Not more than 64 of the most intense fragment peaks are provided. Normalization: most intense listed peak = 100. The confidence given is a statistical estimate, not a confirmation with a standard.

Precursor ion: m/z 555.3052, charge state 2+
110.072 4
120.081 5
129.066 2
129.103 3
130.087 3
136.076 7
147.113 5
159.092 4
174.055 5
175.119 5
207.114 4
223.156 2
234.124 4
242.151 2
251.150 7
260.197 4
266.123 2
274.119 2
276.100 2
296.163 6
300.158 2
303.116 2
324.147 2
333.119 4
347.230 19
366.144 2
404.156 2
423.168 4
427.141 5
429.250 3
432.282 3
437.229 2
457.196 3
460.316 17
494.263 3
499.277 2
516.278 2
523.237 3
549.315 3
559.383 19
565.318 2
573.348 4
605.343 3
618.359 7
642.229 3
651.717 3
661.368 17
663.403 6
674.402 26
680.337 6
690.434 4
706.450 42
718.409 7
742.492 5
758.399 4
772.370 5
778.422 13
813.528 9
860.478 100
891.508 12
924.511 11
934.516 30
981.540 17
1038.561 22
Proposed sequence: AGGW[+31.9898]FVISIK [0.90]
Mods: dioxidation on W4
Molecular formula: C53H80N12O14
Calculated monoisotopic mass: 1108.5917 Da
Precursor mass error: +3.7 ppm
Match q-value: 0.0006
Protein: rRNA 2'-O-methyltransferase fibrillarin (BN1205_095540, B6K8L1)
Residues: 240-249
Species: Toxoplasma gondii
Labelled peaks: imm. F 120.081, b2 129.066, y1-H2O 129.103, y1-NH3 130.087, y1 147.113, imm. W 159.092, y2 260.197, internal-GGW[+31.9898] 333.119, y3 347.230, b4 404.156, internal-GW[+31.9898]F 423.168, y4 460.316, y5 559.383, y6 706.450, y7 924.511, y8 981.540, y9 1038.561

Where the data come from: Organisms in this study: Homo sapiens and Toxoplasma gondii RH. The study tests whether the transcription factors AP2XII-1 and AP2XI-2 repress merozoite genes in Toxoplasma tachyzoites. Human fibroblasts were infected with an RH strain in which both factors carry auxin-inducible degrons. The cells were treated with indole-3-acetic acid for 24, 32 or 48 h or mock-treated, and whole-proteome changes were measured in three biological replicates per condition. Conditions of this sample: strain: RH AP2XII-1 mAID / AP2XI-2 mAID; material: infected human foreskin fibroblast cells; genotype: AP2XII-1 and AP2XI-2 conditional double knockdown (auxin-inducible degron); treatment: indole-3-acetic acid (AP2 depletion); time: 48 h; medium: DMEM with 10% fetal bovine serum. Proteolysis: trypsin. Mass spectrometer: Q Exactive HF.